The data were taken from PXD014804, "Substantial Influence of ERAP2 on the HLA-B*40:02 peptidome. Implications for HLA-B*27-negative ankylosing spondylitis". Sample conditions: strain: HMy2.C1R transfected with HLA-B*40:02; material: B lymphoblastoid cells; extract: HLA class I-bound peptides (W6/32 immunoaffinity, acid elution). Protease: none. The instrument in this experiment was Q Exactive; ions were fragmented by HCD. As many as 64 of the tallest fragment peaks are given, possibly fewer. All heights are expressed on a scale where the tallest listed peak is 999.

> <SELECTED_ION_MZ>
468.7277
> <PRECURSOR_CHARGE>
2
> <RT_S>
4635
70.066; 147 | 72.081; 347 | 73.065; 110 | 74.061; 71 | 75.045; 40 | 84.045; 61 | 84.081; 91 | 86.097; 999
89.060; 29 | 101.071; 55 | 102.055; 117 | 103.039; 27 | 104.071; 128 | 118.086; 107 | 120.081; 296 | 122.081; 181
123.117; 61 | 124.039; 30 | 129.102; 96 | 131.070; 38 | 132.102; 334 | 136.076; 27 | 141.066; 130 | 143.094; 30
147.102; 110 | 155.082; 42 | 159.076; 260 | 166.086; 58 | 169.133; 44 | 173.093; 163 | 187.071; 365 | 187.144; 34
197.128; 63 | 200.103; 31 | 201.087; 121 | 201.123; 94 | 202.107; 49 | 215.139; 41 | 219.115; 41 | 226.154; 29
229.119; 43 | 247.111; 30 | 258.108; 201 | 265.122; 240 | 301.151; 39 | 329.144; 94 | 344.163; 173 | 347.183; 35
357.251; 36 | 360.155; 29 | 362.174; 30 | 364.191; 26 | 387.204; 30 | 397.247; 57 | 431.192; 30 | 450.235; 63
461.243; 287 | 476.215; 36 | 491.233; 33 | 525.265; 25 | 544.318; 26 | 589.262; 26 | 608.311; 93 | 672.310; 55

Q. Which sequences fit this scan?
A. GEAAFPVM(+15.99)V (99%)

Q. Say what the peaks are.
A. b2 at 187.071, immonium V at 72.081, immonium F at 120.081, y4 at 461.243, a2 at 159.076, y2 at 265.122, b3 at 258.108, PVM(+15.99) internal at 344.163, immonium P at 70.066, immonium E at 102.055, y1 at 118.086, b4 at 329.144, y2-CH4SO at 201.123, y5 at 608.311, immonium E-H2O at 84.045, y4-CH4SO at 397.247, a4 at 301.151, b5 at 476.215, FPVM(+15.99) internal at 491.233, y2-H2O at 247.111, AAFP internal at 387.204, y3 at 364.191

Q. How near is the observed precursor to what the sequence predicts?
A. We calculate m/z 468.7284, so the error is -1.5 ppm.